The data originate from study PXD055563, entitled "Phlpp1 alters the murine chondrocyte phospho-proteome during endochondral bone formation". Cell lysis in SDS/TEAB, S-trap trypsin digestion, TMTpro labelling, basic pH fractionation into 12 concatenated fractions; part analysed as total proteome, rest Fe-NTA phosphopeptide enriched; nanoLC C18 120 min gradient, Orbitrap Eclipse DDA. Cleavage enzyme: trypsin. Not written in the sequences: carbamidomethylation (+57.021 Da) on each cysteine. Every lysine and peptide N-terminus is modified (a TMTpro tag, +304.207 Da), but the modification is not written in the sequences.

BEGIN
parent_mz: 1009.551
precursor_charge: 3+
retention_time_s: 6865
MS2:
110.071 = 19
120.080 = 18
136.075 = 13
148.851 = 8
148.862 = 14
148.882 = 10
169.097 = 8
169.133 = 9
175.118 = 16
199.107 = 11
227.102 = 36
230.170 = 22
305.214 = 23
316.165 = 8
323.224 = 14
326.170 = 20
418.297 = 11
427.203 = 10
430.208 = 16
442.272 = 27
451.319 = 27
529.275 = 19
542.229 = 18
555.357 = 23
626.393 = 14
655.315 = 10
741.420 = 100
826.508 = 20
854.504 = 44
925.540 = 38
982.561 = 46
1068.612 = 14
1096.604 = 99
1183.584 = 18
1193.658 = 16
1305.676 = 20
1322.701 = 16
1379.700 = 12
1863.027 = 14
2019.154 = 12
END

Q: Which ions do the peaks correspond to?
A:
H immonium: 110.071
F immonium: 120.080
PA internal: 169.097
PE-CO internal: 199.107
PE internal: 227.102
intact tag: 305.214
PAF internal: 316.165
PEV internal: 326.170
PAFN internal: 430.208
b1: 442.272
PAFNV internal: 529.275
y6: 542.229
b2: 555.357
b3: 626.393
y7: 655.315
b4: 741.420
a5: 826.508
b5: 854.504
b6: 925.540
b7: 982.561
a8: 1068.612
b8: 1096.604
y12: 1183.584
b9: 1193.658
b10-NH3: 1305.676
b10: 1322.701
y14: 1379.700

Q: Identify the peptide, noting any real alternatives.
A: HIADLAGNPEVILPVPAFNVINGGSHA
Estimated probability: 0.99

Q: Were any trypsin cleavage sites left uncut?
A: The peptide contains none.

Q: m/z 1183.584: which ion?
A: You are looking at y12 at m/z 1183.584, which corresponds to the last 12 residues (PAFNVINGGSHA), charge 1+.